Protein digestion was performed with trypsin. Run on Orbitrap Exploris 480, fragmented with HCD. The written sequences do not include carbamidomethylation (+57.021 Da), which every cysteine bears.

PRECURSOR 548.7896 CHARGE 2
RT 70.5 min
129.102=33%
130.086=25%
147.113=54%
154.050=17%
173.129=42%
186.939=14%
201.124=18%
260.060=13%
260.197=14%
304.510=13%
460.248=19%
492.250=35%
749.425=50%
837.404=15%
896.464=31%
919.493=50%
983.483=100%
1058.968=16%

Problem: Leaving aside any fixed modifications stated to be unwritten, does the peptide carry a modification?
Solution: Yes, the peptide is modified: oxidation on M3.

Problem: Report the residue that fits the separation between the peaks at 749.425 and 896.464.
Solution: They sit 147.039 apart, and that matches methionine (M) with oxidation (residue mass 147.035).

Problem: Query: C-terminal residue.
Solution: Lysine [K].

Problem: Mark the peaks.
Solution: 147.113 = y1, 260.197 = y2, 749.425 = y6, 896.464 = y7, 983.483 = y8, 492.250 = y8++, 201.124 = b2, 129.102 = y1-H2O, 130.086 = y1-NH3, 919.493 = y8-CH4SO, 460.248 = y8-CH4SO++, 173.129 = a2

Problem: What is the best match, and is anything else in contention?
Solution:
1) ISM(ox)NDFIIK (0.99)

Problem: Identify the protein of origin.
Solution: Acetyltransferase component of pyruvate dehydrogenase complex (BV898_04271, A0A1W0X2Z6, Hypsibius exemplaris), residues 496 to 504.